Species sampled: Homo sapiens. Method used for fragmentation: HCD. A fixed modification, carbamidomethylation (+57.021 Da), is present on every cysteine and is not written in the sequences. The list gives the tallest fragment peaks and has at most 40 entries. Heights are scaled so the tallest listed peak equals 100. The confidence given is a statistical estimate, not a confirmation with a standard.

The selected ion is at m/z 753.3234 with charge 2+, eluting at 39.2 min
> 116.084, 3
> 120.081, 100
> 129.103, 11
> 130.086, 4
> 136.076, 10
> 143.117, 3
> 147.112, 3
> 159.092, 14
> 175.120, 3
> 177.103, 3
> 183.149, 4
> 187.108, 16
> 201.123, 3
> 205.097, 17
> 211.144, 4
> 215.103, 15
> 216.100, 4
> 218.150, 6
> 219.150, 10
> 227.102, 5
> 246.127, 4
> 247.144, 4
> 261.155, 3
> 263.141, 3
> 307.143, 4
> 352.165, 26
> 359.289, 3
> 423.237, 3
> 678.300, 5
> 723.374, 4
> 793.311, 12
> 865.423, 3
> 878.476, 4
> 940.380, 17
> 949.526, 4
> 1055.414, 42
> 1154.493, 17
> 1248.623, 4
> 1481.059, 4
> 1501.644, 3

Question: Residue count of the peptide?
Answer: The peptide has 13 residues.

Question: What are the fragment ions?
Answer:
147.11  y1
218.15  y2
678.30  y6
793.31  y7
940.38  y8
1055.41  y9
1154.49  y10
205.10  b2
352.17  b3
129.10  y1-H2O
130.09  y1-NH3
201.12  y2-NH3
177.10  a2
187.11  int VD-CO
215.10  int VD
219.15  int FV-CO
247.14  int FV
120.08  immonium F

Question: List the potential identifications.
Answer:
1. FGFVDFN[Deamidated]SEEDAK, 99%

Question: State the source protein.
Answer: Nucleolin (NCL, P19338), residues 612 to 624.